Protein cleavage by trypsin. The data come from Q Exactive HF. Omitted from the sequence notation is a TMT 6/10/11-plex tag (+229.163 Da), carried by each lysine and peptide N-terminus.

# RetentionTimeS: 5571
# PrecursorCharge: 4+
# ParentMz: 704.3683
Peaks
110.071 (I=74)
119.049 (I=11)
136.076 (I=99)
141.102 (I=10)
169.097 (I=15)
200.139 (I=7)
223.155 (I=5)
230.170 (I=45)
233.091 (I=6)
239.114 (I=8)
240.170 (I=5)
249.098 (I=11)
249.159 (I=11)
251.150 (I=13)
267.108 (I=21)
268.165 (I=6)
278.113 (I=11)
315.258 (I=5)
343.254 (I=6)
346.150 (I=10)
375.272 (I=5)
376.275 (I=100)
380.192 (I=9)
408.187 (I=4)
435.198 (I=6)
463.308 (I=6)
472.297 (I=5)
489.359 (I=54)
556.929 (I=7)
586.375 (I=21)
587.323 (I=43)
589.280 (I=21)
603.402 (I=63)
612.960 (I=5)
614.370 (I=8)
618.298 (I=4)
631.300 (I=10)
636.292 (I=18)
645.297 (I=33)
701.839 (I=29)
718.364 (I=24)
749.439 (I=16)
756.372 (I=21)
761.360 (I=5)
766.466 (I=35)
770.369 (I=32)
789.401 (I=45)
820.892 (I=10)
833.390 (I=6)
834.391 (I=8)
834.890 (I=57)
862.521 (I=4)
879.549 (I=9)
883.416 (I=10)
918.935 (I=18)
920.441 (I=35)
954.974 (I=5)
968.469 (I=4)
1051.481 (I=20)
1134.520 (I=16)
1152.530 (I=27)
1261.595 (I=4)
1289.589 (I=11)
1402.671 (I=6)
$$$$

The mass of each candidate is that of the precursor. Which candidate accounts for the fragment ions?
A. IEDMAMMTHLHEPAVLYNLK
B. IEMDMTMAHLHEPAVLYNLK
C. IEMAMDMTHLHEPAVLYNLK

Answer: A
How many b and y ions does each candidate match? 25 for A, 21 for B and 22 for C.

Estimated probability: 99%
Annotated peaks: imm. H = 110.071, imm. Y = 136.076, internal PA-CO = 141.102, internal PA = 169.097, internal HL-CO = 223.155, intact tag = 230.170, internal TH = 239.114, internal HE-H2O = 249.098, internal HL = 251.150, internal HE = 267.108, internal PAV = 268.165, internal YN = 278.113, a1 = 315.258, b1 = 343.254, y1 = 376.275, internal LHE = 380.192, internal HEPA = 435.198, b2 = 472.297, y2 = 489.359, b12 3+ = 556.929, y3-NH3 = 586.375, b3 = 587.323, b13 3+ = 589.280, y3 = 603.402, b14 3+ = 612.960, b9-H2O 2+ = 636.292, b9 2+ = 645.297, b10 2+ = 701.839, b4 = 718.364, y4-NH3 = 749.439, b11-H2O 2+ = 761.360, y4 = 766.466, b11 2+ = 770.369, b5 = 789.401, b12 2+ = 834.890, y5-NH3 = 862.521, y5 = 879.549, b13 2+ = 883.416, b14 2+ = 918.935, b6 = 920.441, b15 2+ = 968.469, b7 = 1051.481, b8-H2O = 1134.520, b8 = 1152.530, a9 = 1261.595, b9 = 1289.589, b10 = 1402.671